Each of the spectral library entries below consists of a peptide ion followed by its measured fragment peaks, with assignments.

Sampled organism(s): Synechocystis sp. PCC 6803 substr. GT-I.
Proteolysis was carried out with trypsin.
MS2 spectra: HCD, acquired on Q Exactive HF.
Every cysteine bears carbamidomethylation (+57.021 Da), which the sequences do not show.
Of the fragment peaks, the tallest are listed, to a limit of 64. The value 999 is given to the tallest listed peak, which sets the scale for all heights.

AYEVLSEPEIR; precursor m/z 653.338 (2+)
101.071 112
102.055 42 imm(E)
120.081 266
129.066 25
136.076 369 imm(Y)
175.119 156 y1
183.113 61 internal LS-H2O
185.165 27 internal VL-CO
201.124 137 internal LS
207.113 874 a2
212.103 32
213.160 25 internal VL
217.134 40
229.118 112 internal EV
230.113 51
233.129 26
235.108 821 b2
245.128 42
265.118 28 internal YE-CO
270.109 26
286.151 33
288.203 183 y2
293.113 117 internal YE
303.178 453
324.192 36
336.155 29 a3
344.161 36
362.171 39
364.150 709 b3
392.181 82 internal YEV
408.192 28
411.195 62
418.203 73
419.709 29
432.213 28
435.224 65 a4
445.209 26 b4-H2O
463.219 185 b4
477.235 44
489.242 174
497.272 74 y4-NH3
509.240 45
514.299 554 y4
531.282 26
560.279 420
562.214 29
592.276 41
610.289 33
627.315 42
643.341 199 y5
676.348 37
707.347 153
720.335 33
730.373 999 y6
738.346 75
821.383 64
822.374 118
825.445 27 y7-H2O
843.457 922 y7
937.400 51
942.526 442 y8
994.424 168
1053.557 39 y9-H2O
1071.568 290 y9
Confidence in the match: firm, 99%

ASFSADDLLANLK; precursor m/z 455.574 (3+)
113.071 31
120.081 444 imm(F)
129.102 85 y1-H2O
130.065 273
131.082 120 a2
132.081 155
147.113 56 y1
158.097 155
159.076 151 b2
159.092 645
170.060 503
175.119 141
185.107 57
185.129 35
186.087 107
197.129 30
199.181 31
200.140 34
201.124 41
207.113 92
213.102 153
215.139 34
217.098 40
229.130 31
230.129 341
232.112 38
235.108 60
241.097 194
246.156 51
258.124 268
260.197 106 y2
267.150 34
279.684 49 y5++
288.134 83 b3-H2O
295.144 48
299.171 153 internal LAN
302.098 40 internal ADD
306.145 29 b3
342.214 31
342.240 32
357.214 43 y3-NH3
359.240 127
360.170 88
374.240 103 y3
375.167 45 b4-H2O
388.165 39
389.129 79 internal SADD
393.177 51 b4
405.192 30
445.277 585 y4
446.204 38 b5-H2O
447.237 156
469.257 40
506.309 423
536.198 51
558.361 420 y5
653.377 999
669.334 68
671.445 37 y6
694.267 73 b7
724.414 769
779.420 94
786.471 44 y7
901.496 39 y8
Confidence in the match: firm, 99%